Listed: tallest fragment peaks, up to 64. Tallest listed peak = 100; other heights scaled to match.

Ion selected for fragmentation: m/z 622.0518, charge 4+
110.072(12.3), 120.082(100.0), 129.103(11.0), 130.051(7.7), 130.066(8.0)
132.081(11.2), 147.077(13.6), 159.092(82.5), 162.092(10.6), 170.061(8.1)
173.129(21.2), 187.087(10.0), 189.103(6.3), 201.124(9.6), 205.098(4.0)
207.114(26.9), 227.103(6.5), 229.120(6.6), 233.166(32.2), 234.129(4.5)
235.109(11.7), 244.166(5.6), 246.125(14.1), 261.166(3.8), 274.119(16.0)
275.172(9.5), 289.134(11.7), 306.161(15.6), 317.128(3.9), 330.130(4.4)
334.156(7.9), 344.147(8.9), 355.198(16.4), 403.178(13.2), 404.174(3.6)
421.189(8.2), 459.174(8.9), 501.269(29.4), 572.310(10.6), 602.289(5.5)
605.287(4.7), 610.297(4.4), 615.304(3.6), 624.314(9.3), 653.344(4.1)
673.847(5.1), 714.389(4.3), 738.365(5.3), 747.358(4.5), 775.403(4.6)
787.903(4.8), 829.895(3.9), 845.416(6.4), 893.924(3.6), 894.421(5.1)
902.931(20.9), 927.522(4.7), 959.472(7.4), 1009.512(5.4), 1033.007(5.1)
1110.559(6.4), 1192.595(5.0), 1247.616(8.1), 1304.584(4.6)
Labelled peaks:
m/z 147.077: y1
m/z 275.172: y2
m/z 501.269: y4
m/z 572.310: y5
m/z 1009.512: y9
m/z 1110.559: y10
m/z 1247.616: y11
m/z 624.314: y11^2+
m/z 673.847: y12^2+
m/z 738.365: y13^2+
m/z 787.903: y14^2+
m/z 845.416: y15^2+
m/z 902.931: y16^2+
m/z 602.289: y16^3+
m/z 959.472: y17^2+
m/z 1033.007: y18^2+
m/z 235.109: b2
m/z 421.189: b3
m/z 130.051: y1-NH3
m/z 615.304: y11-H2O^2+
m/z 893.924: y16-H2O^2+
m/z 894.421: y16-NH3^2+
m/z 403.178: b3-H2O
m/z 207.114: a2
m/z 201.124: internal ID-CO
m/z 227.103: internal PE
m/z 229.120: internal ID
m/z 246.125: internal SW-CO
m/z 274.119: internal SW
m/z 306.161: internal WF-CO
m/z 330.130: internal DDV
m/z 334.156: internal WF
m/z 344.147: internal IDD
m/z 355.198: internal PEK
m/z 459.174: internal DDVE
m/z 110.072: immonium H
m/z 120.082: immonium F
m/z 159.092: immonium W
First choice: FSWFIDDVEVHTAQTHAPEKQ (very strong)
Formula: C113H161N29O35
Theoretical neutral mass: 2484.1710 Da
Precursor mass error: +2.9 ppm
Explained intensity: 73%
Neutral mass: 2484.178 Da
Cleavage: one end was not made by the enzyme

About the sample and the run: Source species: Homo sapiens. Digested with trypsin. The instrument was Q Exactive, and the fragmentation method was HCD.